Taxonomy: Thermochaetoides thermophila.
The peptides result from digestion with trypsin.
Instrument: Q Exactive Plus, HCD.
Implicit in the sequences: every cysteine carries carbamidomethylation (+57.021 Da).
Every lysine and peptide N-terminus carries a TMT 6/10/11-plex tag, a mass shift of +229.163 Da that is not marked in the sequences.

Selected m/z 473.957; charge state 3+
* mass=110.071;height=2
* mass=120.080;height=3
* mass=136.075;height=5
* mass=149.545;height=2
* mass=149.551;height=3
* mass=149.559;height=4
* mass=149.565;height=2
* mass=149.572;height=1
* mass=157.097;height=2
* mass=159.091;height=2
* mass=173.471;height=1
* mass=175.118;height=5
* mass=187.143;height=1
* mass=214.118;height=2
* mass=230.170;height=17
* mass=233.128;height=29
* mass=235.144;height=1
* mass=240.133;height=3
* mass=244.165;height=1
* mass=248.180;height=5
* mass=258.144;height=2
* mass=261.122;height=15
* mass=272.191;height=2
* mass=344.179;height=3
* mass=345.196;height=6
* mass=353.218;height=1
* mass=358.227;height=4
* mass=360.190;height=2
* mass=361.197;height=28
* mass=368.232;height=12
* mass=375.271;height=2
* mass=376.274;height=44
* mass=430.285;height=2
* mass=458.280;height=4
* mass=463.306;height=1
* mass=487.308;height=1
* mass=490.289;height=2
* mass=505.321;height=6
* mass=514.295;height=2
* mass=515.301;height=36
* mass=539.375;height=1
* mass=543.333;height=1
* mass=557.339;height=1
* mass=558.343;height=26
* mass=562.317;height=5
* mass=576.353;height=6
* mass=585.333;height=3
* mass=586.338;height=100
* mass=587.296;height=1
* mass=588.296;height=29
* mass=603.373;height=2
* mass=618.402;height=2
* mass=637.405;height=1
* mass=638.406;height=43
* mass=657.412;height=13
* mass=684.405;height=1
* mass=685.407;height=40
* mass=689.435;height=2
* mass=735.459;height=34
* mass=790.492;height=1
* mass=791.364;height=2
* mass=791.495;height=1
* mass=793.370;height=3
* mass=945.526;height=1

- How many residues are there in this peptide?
  The peptide has 9 residues.

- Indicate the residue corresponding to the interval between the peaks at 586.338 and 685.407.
  The gap equals 99.069 and corresponds to valine (V), which has a residue mass of 99.068.

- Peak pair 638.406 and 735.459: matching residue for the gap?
  Observed difference: 97.053. Matching residue: proline (P). Residue mass: 97.053.

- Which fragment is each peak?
  376.274 = y1 +K | 638.406 = y3 +YV | 735.459 = y4 +P | 368.232 = y4 2+ | 345.196 = b1 +D | 458.280 = b2 +L | 515.301 = b3 +G | 586.338 = b4 +A | 685.407 = b5 +V | 945.526 = b7 +PY | 430.285 = a2 | 487.308 = a3 | 558.343 = a4 | 657.412 = a5 | 233.128 = internal-PY-CO | 261.122 = internal-PY | 360.190 = internal-VPY | 136.075 = immonium Y | 230.170 = cleaved tag

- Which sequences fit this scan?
  DLGAVPYVK, 99%